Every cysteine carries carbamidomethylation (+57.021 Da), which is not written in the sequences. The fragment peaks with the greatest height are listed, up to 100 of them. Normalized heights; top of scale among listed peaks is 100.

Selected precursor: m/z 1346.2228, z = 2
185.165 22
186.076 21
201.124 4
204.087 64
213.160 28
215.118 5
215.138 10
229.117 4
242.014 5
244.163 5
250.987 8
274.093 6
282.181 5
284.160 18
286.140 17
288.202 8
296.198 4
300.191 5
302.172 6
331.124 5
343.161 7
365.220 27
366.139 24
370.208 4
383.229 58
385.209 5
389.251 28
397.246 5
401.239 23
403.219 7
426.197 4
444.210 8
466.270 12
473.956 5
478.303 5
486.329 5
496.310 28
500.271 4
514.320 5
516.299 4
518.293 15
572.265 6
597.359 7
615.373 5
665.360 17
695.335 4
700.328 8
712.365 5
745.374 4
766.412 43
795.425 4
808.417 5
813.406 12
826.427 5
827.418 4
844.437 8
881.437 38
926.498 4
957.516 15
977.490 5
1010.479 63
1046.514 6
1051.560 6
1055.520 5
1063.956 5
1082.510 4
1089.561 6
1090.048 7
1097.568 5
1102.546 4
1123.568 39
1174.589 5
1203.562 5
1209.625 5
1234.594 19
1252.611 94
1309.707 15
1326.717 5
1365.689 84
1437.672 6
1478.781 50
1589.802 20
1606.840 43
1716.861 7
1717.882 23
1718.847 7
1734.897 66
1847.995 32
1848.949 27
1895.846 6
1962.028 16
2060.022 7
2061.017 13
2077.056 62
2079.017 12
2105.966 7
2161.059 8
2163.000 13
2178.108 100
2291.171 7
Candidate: VISTITN[Deamidated]NIQQIIEIEDTFETLR (0.90); VISTITNN[Deamidated]IQQIIEIEDTFETLR (0.05)
The site of the modification is ambiguous.
Modifications: deamidation on N7; Formula: C118H195N29O42; Theoretical neutral mass: 2690.4014 Da; Error: +11.0 ppm; Bond coverage: 20 of 22; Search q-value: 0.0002; Source protein: Transforming growth factor-beta-induced protein ig-h3 (TGFBI, Q15582); Order taken from the database: V1-I2, L22-R23
Assignments for the first candidate: y18 (2178.108) | y10 (1252.611) | y11 (1365.689) | y14 (1734.897) | y8 (1010.479) | y17 (2077.056) | b4-H2O (383.229) | y12 (1478.781) | y13 (1606.840) | y6 (766.412) | y9 (1123.568) | y7 (881.437) | y15 (1847.995) | b2 (213.160) | b5-H2O (496.310) | y3 (389.251) | b4 (401.239) | y14-NH3 (1717.882) | a2 (185.165) | y13-NH3 (1589.802) | y10-H2O (1234.594) | int(IST-H2O) (284.160) | y5 (665.360) | y16 (1962.028) | b9 (957.516) | y4 (518.293) | b12-NH3 (1309.707) | y17-NH3 iso1 (2061.017) | int(TI) (215.138) | y18-NH3 (2161.059) | y2 (288.202) | int(ITN[Deamidated]N) (444.210) | b8 (844.437) | y17-NH3 (2060.022) | b6-H2O (597.359) | y14-H2O (1716.861) | int(STIT) (403.219) | y19 (2291.171) | int(N[Deamidated]NI) (343.161) | y18 2+ (1089.561) | int(IST) (302.172) | b8-H2O (826.427) | b3 (300.191) | b6 (615.373) | a5 (486.329) | b12 (1326.717) | b3-H2O (282.181) | int(TN[Deamidated]N) (331.124) | b5 (514.320) | int(IS) (201.124) | int(IQQ) (370.208) | b8-NH3 (827.418)

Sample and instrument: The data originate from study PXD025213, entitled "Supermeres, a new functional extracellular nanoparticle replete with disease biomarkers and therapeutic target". Species: Homo sapiens. Peptides were produced with trypsin as the protease. Spectra were recorded on Q Exactive Plus using HCD fragmentation.